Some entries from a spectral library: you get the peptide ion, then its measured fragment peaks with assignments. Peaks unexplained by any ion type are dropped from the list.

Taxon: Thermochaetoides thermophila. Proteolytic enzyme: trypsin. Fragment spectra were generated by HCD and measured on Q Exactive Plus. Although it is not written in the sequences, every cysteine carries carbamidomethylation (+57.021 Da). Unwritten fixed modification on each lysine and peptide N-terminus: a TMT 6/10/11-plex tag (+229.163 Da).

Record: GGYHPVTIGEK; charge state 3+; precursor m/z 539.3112
110.071 21 Imm-H
169.133 27 PV-CO internal
187.144 4 TI-CO internal
197.128 12 PV internal
201.123 1 VT internal
215.139 2 TI internal
230.169 14 tag ion
280.165 11 PVT-H2O internal
298.175 12 PVT internal
322.670 45 b4 2+
344.212 5 b2
371.197 10 b5 2+
376.274 17 y1
411.259 2 PVTI internal
420.730 18 b6 2+
462.249 25 b7-H2O 2+
471.254 8 b7 2+
477.791 4 y7-H2O 2+
479.280 13 a3
486.799 5 y7 2+
505.317 10 y2
507.275 52 b3
518.790 1 b8-H2O 2+
519.293 2 b8-H2O 2+ isotope
533.307 2 precursor-H2O 3+
544.327 1 y3-H2O
562.338 81 y3
616.339 34 a4
644.334 98 b4
675.422 39 y4
758.460 4 y5-H2O
776.470 100 y5
840.453 2 b6
875.538 13 y6
923.486 1 b7-H2O
972.591 11 y7
Assignment confidence: 99%

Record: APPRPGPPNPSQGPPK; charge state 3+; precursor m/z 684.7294
230.170 53 tag ion
273.212 22 a1
285.694 6 y3 2+
301.206 49 b1
376.274 30 y1
470.275 8 y7 2+
473.327 18 y2
557.320 11 b9 2+
570.380 23 y3
624.349 9 y10 2+
627.401 36 y4
634.386 10 b4-NH3
649.364 7 b11 2+
678.725 7 precursor-H2O 3+
679.057 18 precursor-NH3 3+
701.384 6 y12 2+
713.393 15 b12 2+
738.432 8 y5-NH3
741.902 18 b13 2+
755.464 7 y5
788.459 13 b6-NH3
827.962 9 y14 2+
867.979 8 y15-NH3 2+
876.490 100 y15 2+
939.538 19 y7
1113.636 8 b9
Assignment confidence: 99%

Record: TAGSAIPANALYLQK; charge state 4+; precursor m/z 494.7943
136.075 14 Imm-Y
141.102 4 PA-CO internal
169.097 7 PA internal
186.087 3 AN internal
230.170 9 tag ion
244.156 2 y2-NH3 2+
257.124 3 ANA internal
283.139 24 PAN internal
299.170 4 NAL internal
354.176 26 PANA internal
376.275 35 y1
402.254 2 b2
459.276 4 b3
467.260 15 PANAL internal
486.324 2 y2-H2O
487.306 10 y2-NH3
504.333 48 y2
518.312 4 a4
528.297 15 b4-H2O
546.308 37 b4
589.349 19 a5
599.335 8 b5-H2O
617.345 100 b5
617.416 29 y3
623.871 4 y9 2+
630.323 8 PANALY internal
702.433 5 a6
730.428 30 b6
780.480 37 y4
893.565 12 y5
964.600 4 y6
1078.649 3 y7
Assignment confidence: 99%

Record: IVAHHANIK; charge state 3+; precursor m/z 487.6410
110.071 100 Imm-H
181.108 5 AH-CO internal
209.103 9 AH internal
230.170 35 tag ion
315.258 5 a1
325.713 3 b4 2+
343.254 16 b1
376.275 37 y1
394.241 20 b5 2+
406.252 21 y5 2+
429.759 14 b6 2+
442.321 17 b2
474.783 3 y6 2+
481.967 7 precursor-NH3 3+
485.363 4 a3
489.358 19 y2
513.358 58 b3
559.835 3 y8 2+
586.372 3 y3-NH3
603.401 59 y3
622.422 27 a4
650.417 88 b4
674.438 71 y4
811.498 7 y5
Assignment confidence: 99%

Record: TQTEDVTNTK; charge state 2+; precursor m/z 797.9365
230.169 80 tag ion
303.222 10 a1
331.217 29 b1
376.274 31 y1
431.280 7 a2
459.275 28 b2
477.321 24 y2
532.329 4 a3
560.324 11 b3
574.338 4 y3-NH3
591.365 23 y3
661.371 6 a4
689.366 18 b4
692.412 42 y4
786.382 4 b5-H2O
788.931 60 precursor-H2O 2+
789.429 82 precursor-NH3 2+
791.481 65 y5
804.391 100 b5
903.459 34 b6
906.508 31 y6
1004.506 16 b7
1035.548 19 y7
1118.553 19 b8
1136.595 30 y8
1219.600 12 b9
1246.651 4 y9-H2O
1247.637 11 y9-NH3
1264.658 20 y9
Assignment confidence: 99%

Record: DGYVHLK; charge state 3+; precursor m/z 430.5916
110.071 89 Imm-H
136.075 10 Imm-Y
223.155 6 HL-CO internal
230.170 18 tag ion
237.134 2 VH internal
251.149 5 HL internal
313.712 21 y3 2+
345.196 6 b1
359.248 2 y1-NH3
374.223 2 a2
376.275 63 y1
401.208 9 b5 2+
402.217 25 b2
473.291 1 y6 2+
489.359 93 y2
537.286 38 a3
565.281 100 b3
626.418 21 y3
636.354 25 a4
664.349 75 b4
725.486 1 y4
773.416 2 a5
801.408 4 b5
Assignment confidence: 99%